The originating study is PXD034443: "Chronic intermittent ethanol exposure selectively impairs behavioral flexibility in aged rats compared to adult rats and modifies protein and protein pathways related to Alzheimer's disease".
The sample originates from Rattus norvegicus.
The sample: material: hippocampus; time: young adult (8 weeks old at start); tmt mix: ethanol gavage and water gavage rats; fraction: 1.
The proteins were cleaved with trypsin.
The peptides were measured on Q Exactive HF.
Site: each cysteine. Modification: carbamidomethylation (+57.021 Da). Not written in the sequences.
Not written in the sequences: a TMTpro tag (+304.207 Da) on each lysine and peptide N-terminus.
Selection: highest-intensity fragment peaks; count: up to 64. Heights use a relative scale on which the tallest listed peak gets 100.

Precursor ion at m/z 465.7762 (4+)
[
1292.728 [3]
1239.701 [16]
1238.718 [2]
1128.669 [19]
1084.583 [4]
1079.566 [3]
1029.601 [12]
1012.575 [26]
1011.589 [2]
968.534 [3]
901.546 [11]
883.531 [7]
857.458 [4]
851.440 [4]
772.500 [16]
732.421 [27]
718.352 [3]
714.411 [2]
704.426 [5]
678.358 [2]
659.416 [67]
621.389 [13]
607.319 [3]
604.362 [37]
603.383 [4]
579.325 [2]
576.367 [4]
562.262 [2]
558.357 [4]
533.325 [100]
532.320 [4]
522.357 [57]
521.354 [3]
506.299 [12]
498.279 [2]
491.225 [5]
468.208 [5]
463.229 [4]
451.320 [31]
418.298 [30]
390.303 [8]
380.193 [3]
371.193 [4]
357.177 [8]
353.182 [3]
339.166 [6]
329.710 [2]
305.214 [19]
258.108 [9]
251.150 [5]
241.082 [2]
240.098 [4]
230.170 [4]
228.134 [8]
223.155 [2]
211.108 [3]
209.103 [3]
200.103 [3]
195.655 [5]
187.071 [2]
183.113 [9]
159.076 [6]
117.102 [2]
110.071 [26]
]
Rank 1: LDAQVQELHAK [very strong, 99%]
Molecular formula: C70[13C]14H140N18[15N]4O24
Theoretical neutral mass: 1859.0762 Da
Precursor error: -0.3 ppm
Share of listed intensity explained: 85%
Species: Rattus norvegicus
Peak labels:
[
1292.728 [3] "?"
1239.701 [16] "y8-NH3"
1238.718 [2] "y8-H2O"
1128.669 [19] "y7"
1084.583 [4] "?"
1079.566 [3] "?"
1029.601 [12] "y6"
1012.575 [26] "y6-NH3"
1011.589 [2] "y6-H2O"
968.534 [3] "?"
901.546 [11] "y5"
883.531 [7] "y5-H2O"
857.458 [4] "?"
851.440 [4] "?"
772.500 [16] "y4"
732.421 [27] "b4"
718.352 [3] "?"
714.411 [2] "b4-H2O"
704.426 [5] "a4"
678.358 [2] "?"
659.416 [67] "y3"
621.389 [13] "?"
607.319 [3] "?"
604.362 [37] "b3"
603.383 [4] "?"
579.325 [2] "?"
576.367 [4] "a3"
562.262 [2] "?"
558.357 [4] "?"
533.325 [100] "b2"
532.320 [4] "?"
522.357 [57] "y2"
521.354 [3] "?"
506.299 [12] "y6-H2O++"
498.279 [2] "?"
491.225 [5] "?"
468.208 [5] "?"
463.229 [4] "?"
451.320 [31] "y1"
418.298 [30] "b1"
390.303 [8] "a1"
380.193 [3] "internal-ELH"
371.193 [4] "internal-QEL"
357.177 [8] "internal-VQE"
353.182 [3] "internal-QEL-H2O"
339.166 [6] "internal-VQE-H2O"
329.710 [2] "?"
305.214 [19] "tag ion"
258.108 [9] "internal-QE"
251.150 [5] "internal-LH"
241.082 [2] "?"
240.098 [4] "internal-QE-H2O"
230.170 [4] "?"
228.134 [8] "internal-QV"
223.155 [2] "internal-LH-CO"
211.108 [3] "?"
209.103 [3] "internal-HA"
200.103 [3] "internal-AQ"
195.655 [5] "?"
187.071 [2] "internal-DA"
183.113 [9] "?"
159.076 [6] "internal-DA-CO"
117.102 [2] "?"
110.071 [26] "H immonium"
]